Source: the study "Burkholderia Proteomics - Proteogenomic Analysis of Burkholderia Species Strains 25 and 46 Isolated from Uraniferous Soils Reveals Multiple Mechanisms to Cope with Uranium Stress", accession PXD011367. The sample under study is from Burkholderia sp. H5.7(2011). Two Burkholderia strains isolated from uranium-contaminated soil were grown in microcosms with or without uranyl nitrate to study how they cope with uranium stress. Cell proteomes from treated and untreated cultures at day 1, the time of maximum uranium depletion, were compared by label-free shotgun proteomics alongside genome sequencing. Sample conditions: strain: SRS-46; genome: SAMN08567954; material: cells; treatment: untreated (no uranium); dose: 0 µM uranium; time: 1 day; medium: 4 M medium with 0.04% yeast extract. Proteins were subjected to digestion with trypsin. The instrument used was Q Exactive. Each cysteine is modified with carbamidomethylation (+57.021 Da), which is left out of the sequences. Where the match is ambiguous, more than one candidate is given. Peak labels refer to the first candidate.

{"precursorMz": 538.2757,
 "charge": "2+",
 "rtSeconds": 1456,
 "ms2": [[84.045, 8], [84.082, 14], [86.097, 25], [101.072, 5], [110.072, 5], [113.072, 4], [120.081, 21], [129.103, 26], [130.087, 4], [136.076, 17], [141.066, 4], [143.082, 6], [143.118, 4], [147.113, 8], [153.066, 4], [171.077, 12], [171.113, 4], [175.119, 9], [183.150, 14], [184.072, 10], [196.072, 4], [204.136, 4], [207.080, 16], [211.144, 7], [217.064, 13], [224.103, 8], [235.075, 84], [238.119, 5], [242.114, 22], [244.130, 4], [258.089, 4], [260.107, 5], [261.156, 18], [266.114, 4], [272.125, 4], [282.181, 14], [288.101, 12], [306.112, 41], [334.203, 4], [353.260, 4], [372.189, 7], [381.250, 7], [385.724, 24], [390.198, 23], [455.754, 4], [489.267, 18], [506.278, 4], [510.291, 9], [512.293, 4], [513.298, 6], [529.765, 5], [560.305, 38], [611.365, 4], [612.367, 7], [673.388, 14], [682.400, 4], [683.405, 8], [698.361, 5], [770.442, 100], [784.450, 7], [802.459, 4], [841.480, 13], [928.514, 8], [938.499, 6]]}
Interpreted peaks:
m/z 147.113: y1
m/z 204.136: y2
m/z 261.156: y3
m/z 390.198: y4
m/z 489.267: y5
m/z 560.305: y6
m/z 673.388: y7
m/z 770.442: y8
m/z 385.724: y8²⁺
m/z 841.480: y9
m/z 928.514: y10
m/z 235.075: b2
m/z 306.112: b3
m/z 129.103: y1-H2O
m/z 130.087: y1-NH3
m/z 244.130: y3-NH3
m/z 372.189: y4-H2O
m/z 455.754: y10-H2O²⁺
m/z 171.077: b2-CH4SO
m/z 217.064: b2-H2O
m/z 242.114: b3-CH4SO
m/z 288.101: b3-H2O
m/z 207.080: a2
m/z 506.278: precursor-CH4SO²⁺
m/z 529.765: precursor-NH3²⁺
m/z 143.118: internal AV-CO
m/z 171.113: internal AV
m/z 183.150: internal PI-CO
m/z 211.144: internal PI
m/z 282.181: internal API
m/z 381.250: internal PIAV
m/z 510.291: internal PIAVE
m/z 84.045: immonium E-H2O
m/z 84.082: immonium K-NH3
m/z 86.097: immonium L/I
Peptide candidates:
#1 M[Oxidation]SAPIAVEGGK, 0.99
Calculated mass: 1074.5379 Da; Error: -1.0 ppm; Explained intensity: 77%; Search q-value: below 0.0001; Neutral mass: 1074.537 Da; Residues whose order the peaks leave open: none